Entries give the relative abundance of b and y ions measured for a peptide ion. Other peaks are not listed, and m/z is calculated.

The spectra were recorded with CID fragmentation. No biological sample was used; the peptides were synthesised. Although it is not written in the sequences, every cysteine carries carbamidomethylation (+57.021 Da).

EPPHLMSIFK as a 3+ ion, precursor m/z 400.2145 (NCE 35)
147.113 [1] "y1", 204.136 [2] "y3++", 227.103 [3] "b2", 231.111 [1] "b4++", 247.652 [12] "y4++", 294.181 [7] "y2", 313.173 [2] "y5++", 353.173 [1] "b6++"
369.715 [1] "y6++", 407.265 [8] "y3", 438.244 [11] "y7++", 461.214 [1] "b4", 486.770 [28] "y8++", 494.297 [100] "y4", 526.765 [1] "b9++", 535.297 [1] "y9++"
574.298 [2] "b5", 625.338 [1] "y5", 705.339 [1] "b6", 738.422 [1] "y6", 875.481 [1] "y7", 905.455 [1] "b8", 972.534 [1] "y8"

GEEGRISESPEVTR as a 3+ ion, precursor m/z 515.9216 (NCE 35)
175.119 [2] "y1", 187.071 [19] "b2", 188.121 [2] "y3++", 252.642 [1] "y4++", 265.122 [1] "b5++", 276.167 [6] "y2", 316.114 [4] "b3", 321.664 [2] "b6++"
365.180 [7] "b7++", 373.135 [1] "b4", 375.235 [15] "y3", 409.206 [2] "y7++", 452.722 [4] "y8++", 504.278 [55] "y4", 521.744 [3] "b10++", 529.237 [3] "b5"
586.265 [9] "b11++", 587.315 [3] "y10++", 601.330 [76] "y5", 615.826 [29] "y11++", 635.799 [2] "b12++", 642.321 [7] "b6", 680.347 [100] "y12++", 686.323 [2] "b13++"
688.362 [23] "y6", 729.353 [6] "b7", 817.405 [7] "y7", 858.395 [15] "b8", 904.437 [2] "y8", 945.427 [31] "b9", 1017.521 [1] "y9", 1042.480 [1] "b10"
1171.523 [1] "b11", 1230.644 [1] "y11", 1270.591 [1] "b12"

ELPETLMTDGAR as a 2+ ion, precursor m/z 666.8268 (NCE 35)
243.134 [1] "b2", 246.156 [1] "y2", 303.178 [2] "y3", 325.650 [1] "y6++", 340.187 [1] "b3", 382.192 [1] "y7++", 418.204 [3] "y4", 469.229 [1] "b4"
497.237 [1] "y9++", 519.252 [9] "y5", 545.763 [100] "y10++", 570.277 [1] "b5", 602.306 [1] "y11++", 650.293 [18] "y6", 683.361 [3] "b6", 763.377 [5] "y7"
814.401 [2] "b7", 864.424 [5] "y8", 915.449 [1] "b8", 993.467 [1] "y9", 1030.476 [1] "b9", 1087.498 [1] "b10", 1090.520 [10] "y10", 1158.535 [1] "b11"
1203.604 [1] "y11"

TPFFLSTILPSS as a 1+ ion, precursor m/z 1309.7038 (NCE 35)
403.219 [1] "y4", 493.245 [1] "b4", 516.303 [1] "y5", 606.329 [3] "b5", 617.350 [1] "y6", 693.361 [2] "b6", 704.383 [2] "y7", 794.408 [3] "b7"
817.467 [1] "y8", 907.492 [20] "b8", 964.535 [1] "y9", 1020.576 [37] "b9", 1111.603 [1] "y10", 1117.629 [1] "b10", 1204.661 [100] "b11"

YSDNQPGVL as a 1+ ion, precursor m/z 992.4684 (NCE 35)
288.192 [1] "y3", 366.130 [1] "b3", 385.245 [30] "y4", 480.173 [6] "b4", 513.303 [4] "y5", 608.231 [94] "b5", 627.346 [2] "y6", 705.284 [3] "b6"
742.373 [1] "y7", 762.305 [5] "b7", 829.405 [1] "y8", 861.374 [100] "b8"

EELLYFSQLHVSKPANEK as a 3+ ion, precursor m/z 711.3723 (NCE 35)
231.121 [1] "y4++", 259.092 [3] "b2", 276.155 [1] "y2", 372.177 [4] "b3", 387.211 [1] "y7++", 390.198 [2] "y3", 436.745 [3] "y8++", 461.235 [1] "y4"
485.261 [3] "b4", 505.275 [4] "y9++", 558.288 [3] "y5", 561.817 [3] "y10++", 625.846 [9] "y11++", 648.324 [4] "b5", 669.362 [26] "y12++", 680.351 [2] "b11++"
686.383 [3] "y6", 723.867 [1] "b12++", 742.896 [69] "y13++", 773.415 [2] "y7", 787.914 [1] "b13++", 795.392 [2] "b6", 824.428 [100] "y14++", 836.441 [1] "b14++"
871.959 [1] "b15++", 872.484 [2] "y8", 880.970 [21] "y15++", 928.981 [1] "b16++", 937.512 [14] "y16++", 1002.033 [1] "y17++", 1010.483 [1] "b8", 1122.627 [1] "y10"
1123.567 [1] "b9", 1250.685 [1] "y11", 1337.717 [1] "y12", 1359.694 [1] "b11"

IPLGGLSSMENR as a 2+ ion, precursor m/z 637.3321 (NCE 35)
211.144 [4] "b2", 289.162 [7] "y2", 324.228 [3] "b3", 381.250 [2] "b4", 418.204 [2] "y3", 438.271 [7] "b5", 447.211 [1] "y8++", 475.722 [1] "y9++"
532.264 [4] "y10++", 549.245 [4] "y4", 551.355 [7] "b6", 580.790 [100] "y11++", 723.309 [24] "y6", 725.419 [1] "b8", 836.393 [5] "y7", 856.460 [1] "b9"
893.415 [11] "y8", 950.436 [34] "y9", 985.502 [6] "b10", 1063.520 [19] "y10", 1099.545 [1] "b11", 1160.573 [3] "y11"

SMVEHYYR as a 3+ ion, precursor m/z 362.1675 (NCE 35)
169.595 [1] "y2++", 175.119 [2] "y1", 219.080 [11] "b2", 251.126 [1] "y3++", 292.628 [1] "b5++", 318.148 [1] "b3", 319.656 [6] "y4++", 338.182 [1] "y2"
374.160 [1] "b6++", 384.177 [4] "y5++", 433.711 [100] "y6++", 447.191 [1] "b4", 499.232 [13] "y7++", 501.246 [2] "y3", 584.250 [1] "b5", 638.305 [1] "y4"
747.313 [1] "b6", 767.347 [1] "y5", 866.416 [1] "y6", 910.376 [1] "b7"